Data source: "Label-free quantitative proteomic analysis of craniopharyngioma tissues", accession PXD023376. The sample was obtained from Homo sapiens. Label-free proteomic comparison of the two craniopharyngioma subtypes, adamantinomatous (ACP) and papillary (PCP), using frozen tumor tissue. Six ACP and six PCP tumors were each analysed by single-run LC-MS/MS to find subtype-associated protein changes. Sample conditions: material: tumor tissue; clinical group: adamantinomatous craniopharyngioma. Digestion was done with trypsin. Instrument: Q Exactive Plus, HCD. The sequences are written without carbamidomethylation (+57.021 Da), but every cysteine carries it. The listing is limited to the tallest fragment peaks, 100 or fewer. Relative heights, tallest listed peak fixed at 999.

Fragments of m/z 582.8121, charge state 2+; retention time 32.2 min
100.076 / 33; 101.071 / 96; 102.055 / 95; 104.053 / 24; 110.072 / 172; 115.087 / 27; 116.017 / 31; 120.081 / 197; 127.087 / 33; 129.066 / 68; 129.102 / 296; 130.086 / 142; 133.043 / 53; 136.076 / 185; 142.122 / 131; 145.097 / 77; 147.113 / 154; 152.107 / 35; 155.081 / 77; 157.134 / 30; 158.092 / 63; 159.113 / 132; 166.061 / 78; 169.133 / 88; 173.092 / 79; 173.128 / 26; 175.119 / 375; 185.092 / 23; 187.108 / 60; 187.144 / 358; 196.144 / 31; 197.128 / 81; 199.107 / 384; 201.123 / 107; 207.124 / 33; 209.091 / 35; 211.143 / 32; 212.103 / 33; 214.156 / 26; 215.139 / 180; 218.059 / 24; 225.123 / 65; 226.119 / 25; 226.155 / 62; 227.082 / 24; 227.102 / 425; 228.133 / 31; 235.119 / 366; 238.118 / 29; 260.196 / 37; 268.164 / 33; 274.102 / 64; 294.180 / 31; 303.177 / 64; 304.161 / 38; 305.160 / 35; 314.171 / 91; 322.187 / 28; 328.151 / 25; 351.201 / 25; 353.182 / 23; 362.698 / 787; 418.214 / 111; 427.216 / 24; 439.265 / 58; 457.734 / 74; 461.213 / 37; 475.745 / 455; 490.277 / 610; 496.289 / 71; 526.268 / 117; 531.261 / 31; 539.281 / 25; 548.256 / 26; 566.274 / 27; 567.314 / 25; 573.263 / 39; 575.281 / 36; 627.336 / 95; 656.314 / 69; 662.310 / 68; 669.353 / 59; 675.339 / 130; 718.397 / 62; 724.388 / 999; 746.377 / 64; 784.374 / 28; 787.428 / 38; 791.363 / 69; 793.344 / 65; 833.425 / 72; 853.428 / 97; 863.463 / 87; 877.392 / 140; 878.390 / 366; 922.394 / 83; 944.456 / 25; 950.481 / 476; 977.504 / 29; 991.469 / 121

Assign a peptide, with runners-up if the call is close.
LTPEPHPAFR [firm, 99%]

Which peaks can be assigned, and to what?
724.388: y6
362.698: y6++
490.277: y4
950.481: y8
475.745: y8++
227.102: int PE
199.107: int TP
175.119: y1
235.119: int PH
187.144: a2
120.081: immonium F
215.139: b2
110.072: immonium H
675.339: b6
526.268: y9++
418.214: y7-H2O++
853.428: y7
102.055: immonium E
627.336: y5
314.171: y5++
197.128: b2-H2O
158.092: y1-NH3
461.213: int PEPH
305.160: y2-NH3
209.091: int PE-H2O
207.124: int PH-CO
294.180: b3-H2O
322.187: y2
328.151: int TPE
427.216: y7++

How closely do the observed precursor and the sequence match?
Against the calculated m/z of 582.8116, the error is +0.8 ppm.

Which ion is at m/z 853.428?
Identity of m/z 853.428: y7 - the last 7 residues (EPHPAFR), charge 1+.

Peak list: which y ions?
y1, y2, y4, y5, y6, y7, y8 and y9.

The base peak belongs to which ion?
The ion observed at m/z 724.388 is y6. It represents the last 6 residues (PHPAFR), charge 1+.